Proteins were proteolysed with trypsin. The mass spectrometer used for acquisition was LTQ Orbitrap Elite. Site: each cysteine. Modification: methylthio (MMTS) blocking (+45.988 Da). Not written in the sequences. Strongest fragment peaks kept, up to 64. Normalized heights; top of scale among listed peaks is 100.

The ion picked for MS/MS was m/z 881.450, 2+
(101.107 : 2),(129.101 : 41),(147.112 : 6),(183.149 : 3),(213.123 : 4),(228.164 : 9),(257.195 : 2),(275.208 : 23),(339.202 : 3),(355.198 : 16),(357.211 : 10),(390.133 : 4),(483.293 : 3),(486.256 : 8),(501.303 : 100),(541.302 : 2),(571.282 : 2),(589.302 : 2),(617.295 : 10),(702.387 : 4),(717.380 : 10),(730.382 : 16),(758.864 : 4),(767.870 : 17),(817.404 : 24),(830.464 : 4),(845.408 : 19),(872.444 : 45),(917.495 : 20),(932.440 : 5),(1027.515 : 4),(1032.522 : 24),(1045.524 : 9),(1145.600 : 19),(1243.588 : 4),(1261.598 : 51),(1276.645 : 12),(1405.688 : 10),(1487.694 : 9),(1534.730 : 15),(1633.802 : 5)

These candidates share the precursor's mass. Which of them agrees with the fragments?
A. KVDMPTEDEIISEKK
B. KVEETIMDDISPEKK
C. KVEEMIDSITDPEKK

Pick C, KVEEMIDSITDPEKK. b and y ions matched: 8 for A, 13 for B and 23 for C.

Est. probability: 99%
Fragment annotation: 101.107 (a1+) | 129.101 (y1-H2O+) | 147.112 (y1+) | 257.195 (y2-H2O+) | 275.208 (y2+) | 339.202 (b3-H2O+) | 355.198 (internal-PEK) | 357.211 (b3+) | 390.133 (internal-EEM) | 483.293 (y4-H2O+) | 486.256 (b4+) | 501.303 (y4+) | 589.302 (a5+) | 617.295 (b5+) | 702.387 (a6+) | 717.380 (y6+) | 730.382 (b6+) | 758.864 (y13-H2O++) | 767.870 (y13++) | 817.404 (y14++) | 830.464 (y7+) | 845.408 (b7+) | 872.444 (parent-H2O++) | 917.495 (y8+) | 932.440 (b8+) | 1027.515 (b9-H2O+) | 1032.522 (y9+) | 1045.524 (b9+) | 1145.600 (y10+) | 1243.588 (b11-H2O+) | 1261.598 (b11+) | 1276.645 (y11+) | 1405.688 (y12+) | 1487.694 (b13+) | 1534.730 (y13+) | 1633.802 (y14+)